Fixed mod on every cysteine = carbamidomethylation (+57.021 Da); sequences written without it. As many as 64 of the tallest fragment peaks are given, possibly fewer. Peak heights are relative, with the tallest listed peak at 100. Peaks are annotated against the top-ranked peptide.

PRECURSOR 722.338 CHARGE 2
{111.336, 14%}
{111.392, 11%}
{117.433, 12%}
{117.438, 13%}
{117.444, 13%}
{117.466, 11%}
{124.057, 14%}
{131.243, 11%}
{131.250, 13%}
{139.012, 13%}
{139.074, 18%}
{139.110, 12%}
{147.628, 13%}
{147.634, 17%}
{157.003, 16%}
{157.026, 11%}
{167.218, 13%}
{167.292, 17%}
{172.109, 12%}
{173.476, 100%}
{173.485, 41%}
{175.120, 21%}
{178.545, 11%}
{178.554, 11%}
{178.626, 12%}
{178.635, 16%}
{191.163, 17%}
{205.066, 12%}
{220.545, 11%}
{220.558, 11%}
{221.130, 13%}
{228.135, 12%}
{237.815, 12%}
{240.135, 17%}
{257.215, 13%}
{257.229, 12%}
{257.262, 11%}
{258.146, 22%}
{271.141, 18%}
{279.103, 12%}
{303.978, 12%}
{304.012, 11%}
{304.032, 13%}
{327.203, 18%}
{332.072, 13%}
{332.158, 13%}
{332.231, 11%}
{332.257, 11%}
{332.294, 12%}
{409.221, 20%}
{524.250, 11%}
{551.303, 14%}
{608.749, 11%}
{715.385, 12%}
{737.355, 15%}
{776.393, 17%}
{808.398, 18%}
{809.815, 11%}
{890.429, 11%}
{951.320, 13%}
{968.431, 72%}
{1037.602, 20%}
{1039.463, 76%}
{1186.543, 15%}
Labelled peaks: y1 = 175.120 | y3 = 409.221 | y4 = 524.250 | y6 = 737.355 | y7 = 808.398 | y8 = 968.431 | y9 = 1039.463 | y10 = 1186.543 | b3 = 258.146 | b3-H2O = 240.135
Top candidate: GVTFACANVDSFR
Confidence: confident
Calculated mass: 1442.6612 Da | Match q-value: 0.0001 | Observed mass: 1442.661 Da | Order not shown by the fragments: G1-T3, N8-V9, S11-F12

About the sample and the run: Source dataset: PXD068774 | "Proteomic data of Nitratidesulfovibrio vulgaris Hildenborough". The sample material stems from Nitratidesulfovibrio vulgaris str. Hildenborough. Experimental condition: strain: Hildenborough DSM 644; material: whole cell pellet; treatment: no sulfamethoxazole; dose: 0 µM; medium: hydrogen, acetate, sulfate; time: day 31, late stationary phase; extract: tryptic digest of crude extract. Proteins were subjected to digestion with trypsin. The instrument was Orbitrap Fusion, and the fragmentation method was HCD.